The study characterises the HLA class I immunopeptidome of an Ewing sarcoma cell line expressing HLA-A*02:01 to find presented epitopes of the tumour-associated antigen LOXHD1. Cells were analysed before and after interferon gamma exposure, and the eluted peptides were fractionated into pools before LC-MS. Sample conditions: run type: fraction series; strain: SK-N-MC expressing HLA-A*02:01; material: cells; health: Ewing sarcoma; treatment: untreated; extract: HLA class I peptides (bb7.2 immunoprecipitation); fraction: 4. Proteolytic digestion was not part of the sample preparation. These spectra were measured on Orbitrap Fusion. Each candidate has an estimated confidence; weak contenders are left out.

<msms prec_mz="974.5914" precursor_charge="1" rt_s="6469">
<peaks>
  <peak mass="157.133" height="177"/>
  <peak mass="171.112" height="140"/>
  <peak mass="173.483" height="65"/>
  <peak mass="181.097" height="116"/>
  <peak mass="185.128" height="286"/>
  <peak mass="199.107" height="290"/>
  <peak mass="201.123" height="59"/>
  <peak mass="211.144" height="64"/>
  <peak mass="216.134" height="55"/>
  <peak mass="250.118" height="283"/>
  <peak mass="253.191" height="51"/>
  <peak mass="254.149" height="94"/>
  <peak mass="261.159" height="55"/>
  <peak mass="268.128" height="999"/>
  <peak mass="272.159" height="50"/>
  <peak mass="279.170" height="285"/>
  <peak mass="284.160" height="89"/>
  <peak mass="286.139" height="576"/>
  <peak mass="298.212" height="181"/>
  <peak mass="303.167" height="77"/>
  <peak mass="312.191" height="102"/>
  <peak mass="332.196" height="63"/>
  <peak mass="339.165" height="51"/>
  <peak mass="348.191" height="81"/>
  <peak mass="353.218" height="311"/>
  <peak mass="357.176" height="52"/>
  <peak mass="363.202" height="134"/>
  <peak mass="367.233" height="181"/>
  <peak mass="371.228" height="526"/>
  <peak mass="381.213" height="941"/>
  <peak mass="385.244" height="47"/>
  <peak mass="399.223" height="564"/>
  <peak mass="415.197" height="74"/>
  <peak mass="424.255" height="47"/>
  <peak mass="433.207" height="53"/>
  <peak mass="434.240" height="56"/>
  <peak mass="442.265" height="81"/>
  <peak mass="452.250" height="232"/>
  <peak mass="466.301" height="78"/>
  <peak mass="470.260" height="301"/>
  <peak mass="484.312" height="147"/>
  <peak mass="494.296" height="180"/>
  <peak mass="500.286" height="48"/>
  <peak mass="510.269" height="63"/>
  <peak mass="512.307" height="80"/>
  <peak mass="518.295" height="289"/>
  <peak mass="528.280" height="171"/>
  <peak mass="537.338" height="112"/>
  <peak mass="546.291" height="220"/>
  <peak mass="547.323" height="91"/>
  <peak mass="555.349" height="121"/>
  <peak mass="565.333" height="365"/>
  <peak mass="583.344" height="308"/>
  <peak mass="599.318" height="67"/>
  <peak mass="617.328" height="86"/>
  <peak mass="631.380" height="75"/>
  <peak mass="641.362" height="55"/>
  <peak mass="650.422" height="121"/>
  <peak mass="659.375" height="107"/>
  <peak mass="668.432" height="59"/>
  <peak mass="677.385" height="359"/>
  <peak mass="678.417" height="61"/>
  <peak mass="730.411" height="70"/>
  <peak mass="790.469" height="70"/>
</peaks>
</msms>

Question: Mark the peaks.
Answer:
157.133  a2
185.128  b2
261.159  y2-H2O
279.170  y2
298.212  b3
555.349  a6
565.333  b6-H2O
583.344  b6
659.375  y6-H2O
677.385  y6
678.417  b7-H2O
790.469  y7

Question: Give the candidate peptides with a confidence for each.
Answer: AILPTSIFL [99%]

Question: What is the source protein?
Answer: Protein arginine N-methyltransferase 5 (PRMT5, O14744), residues 229 to 237.

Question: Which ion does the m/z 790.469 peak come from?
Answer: Ion y7 is the peak at m/z 790.469: the last 7 residues (LPTSIFL), charge 1+.